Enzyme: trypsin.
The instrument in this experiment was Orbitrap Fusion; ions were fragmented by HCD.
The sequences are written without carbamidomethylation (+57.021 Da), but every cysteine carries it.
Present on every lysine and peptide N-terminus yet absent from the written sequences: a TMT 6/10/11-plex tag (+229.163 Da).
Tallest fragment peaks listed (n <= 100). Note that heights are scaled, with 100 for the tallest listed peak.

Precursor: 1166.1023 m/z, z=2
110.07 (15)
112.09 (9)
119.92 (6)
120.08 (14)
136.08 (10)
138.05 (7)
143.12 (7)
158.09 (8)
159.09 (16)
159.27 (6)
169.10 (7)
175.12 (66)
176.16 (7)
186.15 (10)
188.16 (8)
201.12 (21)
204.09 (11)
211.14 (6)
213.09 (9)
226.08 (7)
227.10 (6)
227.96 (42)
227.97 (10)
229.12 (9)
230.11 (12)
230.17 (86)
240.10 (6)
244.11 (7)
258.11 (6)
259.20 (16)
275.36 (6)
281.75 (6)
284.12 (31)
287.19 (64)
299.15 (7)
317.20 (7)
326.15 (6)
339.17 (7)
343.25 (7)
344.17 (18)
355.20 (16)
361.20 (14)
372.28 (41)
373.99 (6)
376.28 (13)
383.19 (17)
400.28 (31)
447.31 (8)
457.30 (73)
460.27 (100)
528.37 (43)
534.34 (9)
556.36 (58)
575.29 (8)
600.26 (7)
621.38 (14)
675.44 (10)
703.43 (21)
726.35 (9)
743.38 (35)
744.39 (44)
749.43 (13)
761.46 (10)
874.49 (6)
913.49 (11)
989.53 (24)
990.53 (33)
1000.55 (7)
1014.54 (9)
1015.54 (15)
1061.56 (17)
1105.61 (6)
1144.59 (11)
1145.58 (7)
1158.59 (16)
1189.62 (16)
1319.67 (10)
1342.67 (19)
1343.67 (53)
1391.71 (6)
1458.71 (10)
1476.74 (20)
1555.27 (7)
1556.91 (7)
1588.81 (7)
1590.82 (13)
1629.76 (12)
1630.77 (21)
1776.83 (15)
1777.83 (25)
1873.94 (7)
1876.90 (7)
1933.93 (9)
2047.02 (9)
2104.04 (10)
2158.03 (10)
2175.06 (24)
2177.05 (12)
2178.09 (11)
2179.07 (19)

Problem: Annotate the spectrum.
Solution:
175.12,y(1) +R
361.20,y(2) +W
460.27,y(3) +V
575.29,y(4) +D
743.38,y(6) +PA
913.49,y(8) +GI
1014.54,y(9) +T
1342.67,y(12) +AQE
287.19,b(1) +G
400.28,b(2) +I
457.30,b(3) +G
556.36,b(4) +V
703.43,b(5) +F
874.49,b(7) +GN
989.53,b(8) +D
1588.81,b(14)
158.09,y(1)-NH3
344.17,y(2)-NH3
726.35,y(6)-NH3
1458.71,b(13)-NH3
259.20,a(1)
372.28,a(2)
528.37,a(4)
675.44,a(5)
284.12,int(PAD)
383.19,int(PADV)
112.09,imm R-NH3
120.08,imm F
159.09,imm W
230.17,intact tag

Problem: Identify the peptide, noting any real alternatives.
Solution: GIGVFGNDAQETGIPADVWR 99%

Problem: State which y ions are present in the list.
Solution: y1, y2, y3, y4, y6, y8, y9 and y12.

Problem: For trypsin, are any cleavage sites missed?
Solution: It has none.